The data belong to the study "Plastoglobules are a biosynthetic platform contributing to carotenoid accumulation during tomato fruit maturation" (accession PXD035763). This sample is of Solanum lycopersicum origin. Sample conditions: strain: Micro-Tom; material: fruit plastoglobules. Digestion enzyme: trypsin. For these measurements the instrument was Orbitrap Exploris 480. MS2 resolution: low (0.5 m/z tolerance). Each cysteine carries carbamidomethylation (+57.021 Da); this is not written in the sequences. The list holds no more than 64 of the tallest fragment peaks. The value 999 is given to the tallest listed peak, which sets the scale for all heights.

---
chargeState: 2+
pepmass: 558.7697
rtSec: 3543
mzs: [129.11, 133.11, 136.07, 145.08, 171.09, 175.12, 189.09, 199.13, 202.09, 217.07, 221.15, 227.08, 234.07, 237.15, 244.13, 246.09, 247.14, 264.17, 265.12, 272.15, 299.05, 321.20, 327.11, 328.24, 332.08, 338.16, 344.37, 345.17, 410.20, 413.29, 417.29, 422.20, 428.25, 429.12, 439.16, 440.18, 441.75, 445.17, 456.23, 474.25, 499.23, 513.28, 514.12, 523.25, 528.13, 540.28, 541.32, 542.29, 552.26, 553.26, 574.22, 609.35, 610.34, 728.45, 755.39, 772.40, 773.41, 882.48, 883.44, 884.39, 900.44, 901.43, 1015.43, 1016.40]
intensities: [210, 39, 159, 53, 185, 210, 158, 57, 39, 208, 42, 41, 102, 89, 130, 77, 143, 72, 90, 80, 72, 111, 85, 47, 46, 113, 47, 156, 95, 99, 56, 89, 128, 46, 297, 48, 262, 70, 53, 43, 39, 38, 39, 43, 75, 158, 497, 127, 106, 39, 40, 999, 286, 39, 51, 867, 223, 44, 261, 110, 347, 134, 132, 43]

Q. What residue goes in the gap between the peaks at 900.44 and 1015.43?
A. Between the peaks lies a gap of 114.99, matching aspartate (D), for which the residue mass is 115.03.

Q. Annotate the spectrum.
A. immonium Y at 136.07, y1 at 175.12, a2 at 189.09, b2-H2O at 199.13, b2 at 217.07, y2-NH3 at 321.20, b3-H2O at 327.11, y2 at 338.16, b3 at 345.17, y3-NH3 at 422.20, y3 at 439.16, y3 iso1 at 440.18, y7-H2O^2+ at 441.75, y8-H2O^2+ at 499.23, y4 at 552.26, y4 iso1 at 553.26, y5 at 609.35, y5 iso1 at 610.34, y6-NH3 at 755.39, y6 at 772.40, y6 iso1 at 773.41, y7-H2O at 882.48, y7-NH3 at 883.44, y7-NH3 iso1 at 884.39, y7 at 900.44, y7 iso1 at 901.43, y8 at 1015.43, y8 iso1 at 1016.40

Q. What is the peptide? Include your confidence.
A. TDQYGLTYR
Confidence: confident, 99%

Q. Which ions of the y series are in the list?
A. y1, y2, y3, y4, y5, y6, y7 and y8.